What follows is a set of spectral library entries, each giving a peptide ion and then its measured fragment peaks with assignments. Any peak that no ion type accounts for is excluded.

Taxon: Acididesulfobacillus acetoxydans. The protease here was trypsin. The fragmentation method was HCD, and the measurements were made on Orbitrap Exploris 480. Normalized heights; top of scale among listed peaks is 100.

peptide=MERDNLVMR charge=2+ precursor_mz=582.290
104.0533/46 (immonium M)
112.0874/15 (immonium R-17)
158.0931/13 (y1-17)
175.1201/100 (y1)
233.0962/24 (a2)
261.0903/9 (b2)
289.1353/39 (y2-17)
306.1619/18 (y2)
405.2308/14 (y3)
452.2462/49 (y7^2+)
516.7680/8 (y8^2+)
532.2222/24 (b4)
573.2922/23 (prec-18^2+)
573.7740/47 (prec-17^2+)
632.3566/48 (y5)
646.2686/8 (b5)
729.3691/8 (y6-18)
731.3522/13 (a6)
747.3928/39 (y6)
759.3522/38 (b6)
858.4227/59 (b7)
886.4533/30 (y7-17)
961.4651/27 (a8)
989.4603/44 (b8)
1015.4933/36 (y8-17)
How sure: near certain, 99%

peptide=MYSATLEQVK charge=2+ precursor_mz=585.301
104.0535/31 (immonium M)
129.1030/10 (y1-18)
130.0868/2 (y1-17)
136.0765/23 (immonium Y)
147.1132/5 (y1)
215.1403/2 (internal TL)
246.1829/3 (y2)
251.1030/3 (internal YS)
258.1094/2 (internal EQ)
260.1256/2 (internal SAT)
267.1177/100 (a2)
295.1124/18 (b2)
356.2329/3 (y3-18)
357.2161/3 (y3-17)
364.1351/7 (b3-18)
371.1942/3 (internal LEQ)
373.2095/2 (internal SATL)
374.2422/7 (y3)
382.1459/7 (b3)
429.2424/6 (y8-18^2+)
503.2854/12 (y4)
510.7738/3 (y9-18^2+)
576.2965/2 (prec-18^2+)
616.3706/12 (y5)
717.4175/25 (y6)
770.4403/2 (y7-18)
788.4568/20 (y7)
857.4798/7 (y8-18)
875.4885/88 (y8)
1020.5368/5 (y9-18)
1038.5535/20 (y9)
How sure: near certain, 99%

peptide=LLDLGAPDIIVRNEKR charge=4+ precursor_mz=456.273
112.0872/5 (immonium R-17)
175.1200/32 (y1)
185.0925/7 (internal PD-28)
199.1822/32 (a2)
201.1246/47 (internal LD-28)
213.0897/12 (internal PD)
227.1767/9 (b2)
229.1214/12 (internal LD)
242.1533/6 (internal LGA)
286.1417/22 (internal DLG)
303.2163/16 (y2)
342.2050/12 (b3)
357.1789/9 (internal DLGA)
399.2250/9 (internal LDLG)
401.2408/16 (y6^2+)
413.9128/52 (y10^3+)
414.2462/63 (y3-18)
514.3245/64 (y8^2+)
571.8387/58 (y9^2+)
620.3655/100 (y10^2+)
655.8786/10 (y11^2+)
684.3955/98 (y12^2+)
740.9343/9 (y13^2+)
784.4499/7 (y6-17)
798.4554/12 (y14^2+)
How sure: near certain, 99%

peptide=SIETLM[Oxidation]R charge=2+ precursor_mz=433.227
102.0557/5 (immonium E)
104.0538/2 (immonium M)
173.1293/100 (a2)
175.1199/12 (y1)
201.1242/18 (b2)
322.1566/4 (y2)
371.2422/4 (y3-64)
435.2428/4 (y3)
472.2894/14 (y4-64)
536.2872/18 (y4)
601.3332/54 (y5-64)
647.3211/8 (y5-18)
665.3320/50 (y5)
How sure: near certain, 99%

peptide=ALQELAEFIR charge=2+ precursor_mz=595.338
101.0716/51 (immonium Q)
102.0558/15 (immonium E)
120.0814/26 (immonium F)
157.1345/68 (a2)
175.1201/22 (y1)
185.1297/32 (b2)
215.1405/8 (internal EL-28)
230.1143/8 (internal QE-28)
242.1528/8 (internal LQ)
243.1372/6 (internal EL)
258.1109/17 (internal QE)
288.2050/6 (y2)
313.1901/17 (b3)
371.1955/10 (internal LQE)
424.2243/8 (b4-18)
425.2075/7 (b4-17)
435.2753/28 (y3)
442.2310/10 (b4)
494.2705/68 (y8-18^2+)
503.2754/5 (y8^2+)
564.3174/33 (y4)
635.3542/84 (y5)
748.4395/75 (y6)
877.4837/100 (y7)
987.5396/8 (y8-18)
988.5209/27 (y8-17)
1005.5408/69 (y8)
How sure: near certain, 99%

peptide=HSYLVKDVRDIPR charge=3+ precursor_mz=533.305
110.0718/64 (immonium H)
112.0887/4 (immonium R-17)
136.0767/5 (immonium Y)
175.1204/10 (y1)
197.1072/4 (a2)
225.0989/18 (b2)
364.1909/4 (internal SYL)
378.2319/100 (y6^2+)
385.2629/8 (y3)
388.1685/4 (b3)
500.2801/4 (y4)
501.2472/4 (b4)
527.2966/16 (prec-18^3+)
527.6284/20 (prec-17^3+)
549.3243/6 (y9^2+)
605.8670/13 (y10^2+)
687.4039/21 (y11^2+)
722.4058/4 (y12-17^2+)
730.9188/47 (y12^2+)
825.4192/10 (b7-18)
How sure: near certain, 99%